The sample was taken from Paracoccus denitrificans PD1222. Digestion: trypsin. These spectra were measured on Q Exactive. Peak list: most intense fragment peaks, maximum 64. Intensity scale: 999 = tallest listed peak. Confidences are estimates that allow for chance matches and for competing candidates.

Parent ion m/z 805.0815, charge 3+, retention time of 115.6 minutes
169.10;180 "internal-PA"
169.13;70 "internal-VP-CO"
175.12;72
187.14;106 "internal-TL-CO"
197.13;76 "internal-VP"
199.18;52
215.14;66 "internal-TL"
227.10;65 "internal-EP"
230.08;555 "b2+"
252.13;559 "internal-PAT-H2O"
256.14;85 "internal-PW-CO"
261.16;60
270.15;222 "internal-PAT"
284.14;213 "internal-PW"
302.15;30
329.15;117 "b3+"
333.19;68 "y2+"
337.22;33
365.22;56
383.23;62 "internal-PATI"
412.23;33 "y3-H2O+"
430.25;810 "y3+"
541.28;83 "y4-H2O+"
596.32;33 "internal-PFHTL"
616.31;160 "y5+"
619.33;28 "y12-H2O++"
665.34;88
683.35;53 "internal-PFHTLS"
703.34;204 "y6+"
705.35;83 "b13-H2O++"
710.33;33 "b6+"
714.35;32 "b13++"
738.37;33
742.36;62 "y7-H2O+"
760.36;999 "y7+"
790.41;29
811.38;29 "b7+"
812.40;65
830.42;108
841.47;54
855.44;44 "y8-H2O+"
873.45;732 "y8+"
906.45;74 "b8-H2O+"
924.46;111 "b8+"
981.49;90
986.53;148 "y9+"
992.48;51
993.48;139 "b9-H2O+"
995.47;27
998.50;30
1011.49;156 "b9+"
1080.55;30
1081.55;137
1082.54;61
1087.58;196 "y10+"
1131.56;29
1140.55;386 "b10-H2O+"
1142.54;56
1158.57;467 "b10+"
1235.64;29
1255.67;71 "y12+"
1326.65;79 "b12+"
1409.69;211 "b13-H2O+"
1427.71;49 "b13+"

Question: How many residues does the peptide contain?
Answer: The peptide is 22 residues long.

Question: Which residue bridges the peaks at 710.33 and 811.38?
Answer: Spacing 101.05 -> threonine (T), residue mass 101.05.

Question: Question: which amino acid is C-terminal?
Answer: K, lysine.

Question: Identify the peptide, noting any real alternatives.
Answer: DNVPFHTLSFPATIIGSGEPWK
Reliability: almost certain, 99%

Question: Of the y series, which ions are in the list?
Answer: y2, y3, y5, y6, y7, y8, y9, y10 and y12.

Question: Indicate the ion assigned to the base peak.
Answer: m/z 760.36 is identified as y7+, representing the last 7 residues (GSGEPWK), charge 1+.